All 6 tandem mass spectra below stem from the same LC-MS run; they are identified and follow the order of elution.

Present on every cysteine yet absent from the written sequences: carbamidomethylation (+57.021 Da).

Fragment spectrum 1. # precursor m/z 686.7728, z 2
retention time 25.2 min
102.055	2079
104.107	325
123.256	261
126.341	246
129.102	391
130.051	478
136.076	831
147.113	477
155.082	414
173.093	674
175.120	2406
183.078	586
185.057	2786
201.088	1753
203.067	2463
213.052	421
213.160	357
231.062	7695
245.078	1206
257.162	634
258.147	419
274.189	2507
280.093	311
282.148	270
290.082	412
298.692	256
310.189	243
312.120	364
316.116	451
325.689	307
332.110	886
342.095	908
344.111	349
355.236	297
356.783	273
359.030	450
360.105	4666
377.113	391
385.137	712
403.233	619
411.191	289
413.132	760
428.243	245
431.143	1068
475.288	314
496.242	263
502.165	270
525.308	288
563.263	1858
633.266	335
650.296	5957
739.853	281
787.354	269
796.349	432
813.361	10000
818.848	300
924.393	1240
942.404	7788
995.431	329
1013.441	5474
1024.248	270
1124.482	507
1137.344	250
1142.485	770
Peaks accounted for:
Imm-E: 102.055
Imm-Y: 136.076
internal EA-CO: 173.093
y1: 175.120
internal EA-H2O: 183.078
internal EA: 201.088
a2: 203.067
b2-H2O: 213.052
b2: 231.062
internal DE: 245.078
y2-NH3: 257.162
y2: 274.189
internal CE: 290.082
internal DEA: 316.116
a3: 332.110
b3-H2O: 342.095
b3: 360.105
internal SCE: 377.113
y3: 403.233
b4-H2O: 413.132
b4: 431.143
y4: 563.263
y5-NH3: 633.266
y5: 650.296
y6: 813.361
y7-H2O: 924.393
y7: 942.404
y8-H2O: 995.431
y8: 1013.441
y9-H2O: 1124.482
y9: 1142.485
Proposed peptides:
1. DDEAEYSCEVR (confidence 99%)
Formula: C54H81N15O25S; Precursor error: +4.5 ppm; Share of listed intensity explained: 83%; Bonds covered: 9 of 10

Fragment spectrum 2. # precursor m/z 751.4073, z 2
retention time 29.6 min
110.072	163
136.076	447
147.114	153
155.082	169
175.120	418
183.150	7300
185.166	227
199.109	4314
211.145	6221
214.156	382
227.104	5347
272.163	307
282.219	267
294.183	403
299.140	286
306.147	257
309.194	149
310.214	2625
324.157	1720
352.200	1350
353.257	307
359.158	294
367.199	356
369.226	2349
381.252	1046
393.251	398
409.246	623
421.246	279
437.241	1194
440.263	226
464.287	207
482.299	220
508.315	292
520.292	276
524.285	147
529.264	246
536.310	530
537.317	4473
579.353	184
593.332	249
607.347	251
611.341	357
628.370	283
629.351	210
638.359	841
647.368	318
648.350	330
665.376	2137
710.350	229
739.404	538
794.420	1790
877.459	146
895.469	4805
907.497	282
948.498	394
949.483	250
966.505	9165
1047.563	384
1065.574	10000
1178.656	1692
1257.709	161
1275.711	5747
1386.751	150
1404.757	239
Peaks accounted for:
y1: 175.120
internal PI-CO: 183.150
a2: 199.109
internal PI: 211.145
b2: 227.104
internal VAT: 272.163
b3-H2O: 306.147
internal PIV: 310.214
b3: 324.157
y3-NH3: 352.200
internal TEQ: 359.158
y3: 369.226
internal PIVA: 381.252
a4: 409.246
b4: 437.241
y4: 440.263
internal PIVAT: 482.299
a5: 508.315
y5-NH3: 520.292
y10-H2O++: 524.285
b5: 536.310
y5: 537.317
a6: 579.353
b6: 607.347
internal PIVATE: 611.341
y12-H2O++: 629.351
y12++: 638.359
y6-NH3: 648.350
y6: 665.376
y7: 794.420
y8-H2O: 877.459
y8: 895.469
y9-H2O: 948.498
y9-NH3: 949.483
y9: 966.505
y10-H2O: 1047.563
y10: 1065.574
y11: 1178.656
y12-H2O: 1257.709
y12: 1275.711
y13-H2O: 1386.751
y13: 1404.757
Proposed peptides:
1. PEPIVATEQPAPPR (confidence 99%)
Formula: C67H108N18O21; Precursor error: +4.3 ppm; Share of listed intensity explained: 93%; Bonds covered: 12 of 13

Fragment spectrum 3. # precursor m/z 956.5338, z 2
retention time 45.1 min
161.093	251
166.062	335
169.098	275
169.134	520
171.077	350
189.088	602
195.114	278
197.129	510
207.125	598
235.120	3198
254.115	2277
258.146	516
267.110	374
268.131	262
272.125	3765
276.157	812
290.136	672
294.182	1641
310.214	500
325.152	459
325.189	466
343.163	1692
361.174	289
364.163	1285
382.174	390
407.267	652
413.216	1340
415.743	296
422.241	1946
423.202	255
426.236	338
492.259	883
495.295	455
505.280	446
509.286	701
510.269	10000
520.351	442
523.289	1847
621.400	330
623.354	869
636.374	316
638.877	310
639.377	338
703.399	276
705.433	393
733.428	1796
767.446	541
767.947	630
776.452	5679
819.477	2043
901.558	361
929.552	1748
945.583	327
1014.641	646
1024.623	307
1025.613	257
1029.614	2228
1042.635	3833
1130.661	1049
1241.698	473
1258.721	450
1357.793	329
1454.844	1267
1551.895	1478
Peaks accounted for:
a2: 161.093
internal AP: 169.098
internal PV-CO: 169.134
b2-H2O: 171.077
b2: 189.088
internal PP: 195.114
internal PV: 197.129
internal PH-CO: 207.125
internal PH: 235.120
y2-H2O: 258.146
internal HQ[Deamidated]: 267.110
b3-H2O: 272.125
y2: 276.157
b3: 290.136
internal PPV: 294.182
internal LPV: 310.214
internal PVQ: 325.189
b4-H2O: 343.163
b4: 361.174
internal PHQ[Deamidated]: 364.163
internal PLPV: 407.267
y3: 413.216
internal PPVQ: 422.241
internal PVQT: 426.236
y4-H2O: 492.259
y4: 510.269
internal PLPVI: 520.351
internal PPVQT: 523.289
y5: 623.354
internal PVQTPL: 636.374
y14-H2O++: 767.446
y14-H2O++ isotope: 767.947
y14++: 776.452
y7: 819.477
y9: 1029.614
y10: 1130.661
y11-NH3: 1241.698
y11: 1258.721
y12: 1357.793
y13: 1454.844
y14: 1551.895
Proposed peptides:
1. STTAPPVQTPLPVIPHQ[Deamidated]K (confidence 99%)
Formula: C87H142N22O26; Precursor error: +3.4 ppm; Share of listed intensity explained: 76%; Bonds covered: 13 of 17

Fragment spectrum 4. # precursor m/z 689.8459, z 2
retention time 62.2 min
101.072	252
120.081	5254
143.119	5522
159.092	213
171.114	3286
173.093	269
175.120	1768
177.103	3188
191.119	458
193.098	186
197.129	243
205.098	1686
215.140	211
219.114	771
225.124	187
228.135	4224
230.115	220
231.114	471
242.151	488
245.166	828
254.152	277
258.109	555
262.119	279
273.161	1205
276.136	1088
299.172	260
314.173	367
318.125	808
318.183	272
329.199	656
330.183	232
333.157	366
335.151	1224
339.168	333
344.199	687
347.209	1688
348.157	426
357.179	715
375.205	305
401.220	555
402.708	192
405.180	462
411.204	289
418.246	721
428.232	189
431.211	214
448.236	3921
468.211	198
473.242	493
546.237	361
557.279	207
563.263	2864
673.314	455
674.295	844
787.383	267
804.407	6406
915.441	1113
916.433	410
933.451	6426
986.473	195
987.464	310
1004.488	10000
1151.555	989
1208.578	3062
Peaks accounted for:
Imm-Q: 101.072
Imm-F: 120.081
a2: 143.119
b2: 171.114
y1: 175.120
internal GF-CO: 177.103
internal FA-CO: 191.119
internal GF: 205.098
internal FA: 219.114
b3: 228.135
internal LQ: 242.151
internal GFA: 276.136
internal AEL: 314.173
y2-NH3: 318.125
internal LGF: 318.183
y2: 335.151
a4: 347.209
internal FAE: 348.157
internal LQD: 357.179
b4: 375.205
y6++: 402.708
internal GFAE: 405.180
b5-H2O: 428.232
y3-NH3: 431.211
y3: 448.236
y4-NH3: 546.237
b6-H2O: 557.279
y4: 563.263
y5-H2O: 673.314
y5-NH3: 674.295
y6-NH3: 787.383
y6: 804.407
y7-H2O: 915.441
y7: 933.451
y8-H2O: 986.473
y8-NH3: 987.464
y8: 1004.488
y9: 1151.555
y10: 1208.578
Proposed peptides:
1. GLGFAELQDLCR (confidence 99%)
Formula: C59H95N17O19S; Precursor error: +4.5 ppm; Share of listed intensity explained: 87%; Bonds covered: 9 of 11

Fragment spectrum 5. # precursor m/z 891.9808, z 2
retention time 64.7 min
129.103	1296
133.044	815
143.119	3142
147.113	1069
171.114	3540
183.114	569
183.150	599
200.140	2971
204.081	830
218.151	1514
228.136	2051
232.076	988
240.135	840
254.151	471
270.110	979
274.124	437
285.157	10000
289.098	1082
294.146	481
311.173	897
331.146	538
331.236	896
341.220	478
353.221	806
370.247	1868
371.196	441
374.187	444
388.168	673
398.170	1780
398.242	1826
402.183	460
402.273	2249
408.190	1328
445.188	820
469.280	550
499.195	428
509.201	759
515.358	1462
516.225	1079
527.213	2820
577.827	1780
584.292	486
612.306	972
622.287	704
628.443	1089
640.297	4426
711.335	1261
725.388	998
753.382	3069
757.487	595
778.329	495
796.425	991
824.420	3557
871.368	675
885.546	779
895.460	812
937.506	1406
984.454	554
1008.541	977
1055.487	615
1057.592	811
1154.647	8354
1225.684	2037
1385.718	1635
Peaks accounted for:
y1-H2O: 129.103
Imm-C(cam): 133.044
a2: 143.119
y1: 147.113
b2: 171.114
y2-H2O: 200.140
internal CA-CO: 204.081
y2: 218.151
internal LN: 228.136
internal CA: 232.076
internal PGD: 270.110
internal IC: 274.124
b3: 285.157
y3: 331.236
internal LNI: 341.220
a4: 370.247
internal QEL: 371.196
internal NIC: 388.168
internal PGDQ: 398.170
b4: 398.242
y4: 402.273
y5: 515.358
internal PGDQE: 527.213
y11++: 577.827
y6: 628.443
internal PGDQEL: 640.297
y7: 757.487
y8: 885.546
y10: 1057.592
y11: 1154.647
y12: 1225.684
y13: 1385.718
Proposed peptides:
1. GLNICAPGDQELIALAK (confidence 99%)
Formula: C77H131N21O25S; Precursor error: +7.0 ppm; Share of listed intensity explained: 69%; Bonds covered: 14 of 16

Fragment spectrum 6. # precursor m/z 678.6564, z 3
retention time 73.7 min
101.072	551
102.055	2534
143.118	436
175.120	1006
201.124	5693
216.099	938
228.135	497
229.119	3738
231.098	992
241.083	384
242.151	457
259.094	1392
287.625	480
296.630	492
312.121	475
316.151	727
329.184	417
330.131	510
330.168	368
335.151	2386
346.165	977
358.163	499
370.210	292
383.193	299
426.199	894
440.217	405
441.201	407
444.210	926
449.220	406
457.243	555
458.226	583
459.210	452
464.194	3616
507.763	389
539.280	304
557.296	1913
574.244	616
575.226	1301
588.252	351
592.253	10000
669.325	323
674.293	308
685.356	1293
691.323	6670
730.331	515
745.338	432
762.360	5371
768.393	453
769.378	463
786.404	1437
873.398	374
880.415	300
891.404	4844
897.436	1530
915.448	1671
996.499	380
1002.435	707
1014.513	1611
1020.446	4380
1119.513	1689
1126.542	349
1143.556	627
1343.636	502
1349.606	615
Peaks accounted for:
Imm-Q: 101.072
Imm-E: 102.055
y1: 175.120
a2: 201.124
internal SQ: 216.099
internal VQ: 228.135
b2: 229.119
internal TE: 231.098
internal EE-H2O: 241.083
internal QL: 242.151
internal EE: 259.094
y4-H2O++: 287.625
y4++: 296.630
internal EEA-H2O: 312.121
b3: 316.151
internal LSQ: 329.184
internal EEA: 330.131
internal TEV: 330.168
y2: 335.151
y5++: 346.165
internal EVE: 358.163
internal QLQ: 370.210
b4-H2O: 426.199
b4: 444.210
internal SQLQ: 457.243
internal QTEV: 458.226
internal TEVE: 459.210
y3: 464.194
b5-H2O: 539.280
b5: 557.296
y4-H2O: 574.244
y4-NH3: 575.226
y4: 592.253
y5-NH3: 674.293
b6: 685.356
y5: 691.323
y12-H2O++: 730.331
y6-NH3: 745.338
y6: 762.360
b7-H2O: 768.393
b7-NH3: 769.378
b7: 786.404
y7-H2O: 873.398
y7: 891.404
b8-H2O: 897.436
b8: 915.448
b9-H2O: 996.499
y8-H2O: 1002.435
b9: 1014.513
y8: 1020.446
y9: 1119.513
b10: 1143.556
b12: 1343.636
y11: 1349.606
Proposed peptides:
1. DLSQLQTEVEEAVQECR (confidence 99%)
Formula: C82H136N24O34S; Precursor error: +5.0 ppm; Share of listed intensity explained: 96%; Bonds covered: 15 of 16

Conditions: The sample material stems from Homo sapiens. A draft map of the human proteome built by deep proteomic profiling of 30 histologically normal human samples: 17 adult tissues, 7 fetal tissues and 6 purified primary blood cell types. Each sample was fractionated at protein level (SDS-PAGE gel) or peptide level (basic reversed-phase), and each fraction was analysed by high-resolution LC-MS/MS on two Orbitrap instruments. Sample details: clinical group: histologically normal; time: adult; material: heart; extract: basic reversed-phase peptide fractionation; method: basic reversed-phase fractionation, LTQ Orbitrap Velos; fraction: 23. The method of fragmentation was HCD.